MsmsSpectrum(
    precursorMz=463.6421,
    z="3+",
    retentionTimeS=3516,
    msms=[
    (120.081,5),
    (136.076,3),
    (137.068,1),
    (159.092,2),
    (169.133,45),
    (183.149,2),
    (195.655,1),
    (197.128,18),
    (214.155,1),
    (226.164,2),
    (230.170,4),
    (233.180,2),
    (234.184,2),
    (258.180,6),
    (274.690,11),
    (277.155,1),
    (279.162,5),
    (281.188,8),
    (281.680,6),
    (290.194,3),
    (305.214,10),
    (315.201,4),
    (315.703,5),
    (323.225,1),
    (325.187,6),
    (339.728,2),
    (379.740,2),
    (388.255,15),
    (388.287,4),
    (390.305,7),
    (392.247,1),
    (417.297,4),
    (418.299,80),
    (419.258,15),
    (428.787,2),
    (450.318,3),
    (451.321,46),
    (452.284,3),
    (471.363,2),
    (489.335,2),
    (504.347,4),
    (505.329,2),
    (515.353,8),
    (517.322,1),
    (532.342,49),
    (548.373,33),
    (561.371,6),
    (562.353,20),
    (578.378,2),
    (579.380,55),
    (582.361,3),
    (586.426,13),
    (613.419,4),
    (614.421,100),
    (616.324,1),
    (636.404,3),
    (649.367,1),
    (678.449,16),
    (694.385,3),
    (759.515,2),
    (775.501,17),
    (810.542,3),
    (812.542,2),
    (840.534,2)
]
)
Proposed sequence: [+304.2071]-IPVPVQK[+304.2071]
Confidence: secure, 99%
Could also be: none
Molecular formula: C53[13C]14H115N11[15N]4O15; Calculated monoisotopic mass: 1387.9048 Da; Matched intensity: 69%; Bond coverage: 6 of 6; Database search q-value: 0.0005; Protein match: Pre-mRNA-splicing factor 38B (Prpf38b, Q80SY5); Position in protein: 222-228; Residues the ladder does not order: none
Fragment ions: 169.133: internal-PV-CO, 197.128: internal-PV, 226.164: y1²⁺, 281.680: y2-NH3²⁺, 290.194: y2²⁺, 305.214: cleaved tag, 325.187: internal-PVQ, 339.728: y3²⁺, 379.740: y4-NH3²⁺, 388.255: y4²⁺, 390.305: a1, 418.299: b1, 451.321: y1, 515.353: b2, 561.371: y2-H2O, 562.353: y2-NH3, 579.380: y2, 586.426: a3, 614.421: b3, 678.449: y3, 775.501: y4, 810.542: b5

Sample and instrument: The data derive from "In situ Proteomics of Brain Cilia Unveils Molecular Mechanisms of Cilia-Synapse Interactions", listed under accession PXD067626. Source species: Mus musculus. Experimental condition: extract: streptavidin-enriched biotinylated proteins; fraction: fraction 10. Digest: trypsin. For these spectra the fragmentation method was HCD.